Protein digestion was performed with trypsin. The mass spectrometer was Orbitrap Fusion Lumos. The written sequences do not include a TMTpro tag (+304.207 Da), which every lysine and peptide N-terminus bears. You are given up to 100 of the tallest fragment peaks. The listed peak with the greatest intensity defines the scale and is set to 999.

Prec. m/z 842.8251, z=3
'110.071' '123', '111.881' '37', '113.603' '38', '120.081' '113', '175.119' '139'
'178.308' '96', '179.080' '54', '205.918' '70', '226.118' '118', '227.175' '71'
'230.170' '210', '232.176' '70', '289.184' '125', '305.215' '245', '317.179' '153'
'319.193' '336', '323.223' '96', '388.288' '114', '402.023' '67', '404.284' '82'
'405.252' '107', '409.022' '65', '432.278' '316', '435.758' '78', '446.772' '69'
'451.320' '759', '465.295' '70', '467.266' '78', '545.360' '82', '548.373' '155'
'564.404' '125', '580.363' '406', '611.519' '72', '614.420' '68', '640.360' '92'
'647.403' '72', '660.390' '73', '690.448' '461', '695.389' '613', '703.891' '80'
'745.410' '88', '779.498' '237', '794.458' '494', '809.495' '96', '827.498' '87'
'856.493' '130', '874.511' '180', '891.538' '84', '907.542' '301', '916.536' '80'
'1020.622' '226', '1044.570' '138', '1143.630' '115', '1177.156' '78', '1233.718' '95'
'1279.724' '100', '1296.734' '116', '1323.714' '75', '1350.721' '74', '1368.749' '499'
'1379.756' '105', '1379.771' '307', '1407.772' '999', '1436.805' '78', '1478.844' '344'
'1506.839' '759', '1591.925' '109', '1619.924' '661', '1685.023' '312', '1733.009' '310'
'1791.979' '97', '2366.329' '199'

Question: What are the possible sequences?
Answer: YRPGLPFSGQVLLVDEK
Posterior probability: 0.99

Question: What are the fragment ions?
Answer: imm(F) at 120.081 | int(LL) at 227.175 | tag ion at 305.215 | y1+ at 451.320 | y2+ at 580.363 | b9++ at 640.360 | y3+ at 695.389 | b11-NH3++ at 745.410 | y4+ at 794.458 | b5-NH3+ at 874.511 | b5+ at 891.538 | y5+ at 907.542 | b14++ at 916.536 | y6+ at 1020.622 | a10+ at 1379.771 | b10+ at 1407.772 | a11+ at 1478.844 | b11+ at 1506.839 | a12+ at 1591.925 | b12+ at 1619.924 | b13+ at 1733.009

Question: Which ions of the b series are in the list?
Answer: b5, b9, b10, b11, b12, b13 and b14.

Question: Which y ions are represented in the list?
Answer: y1, y2, y3, y4, y5 and y6.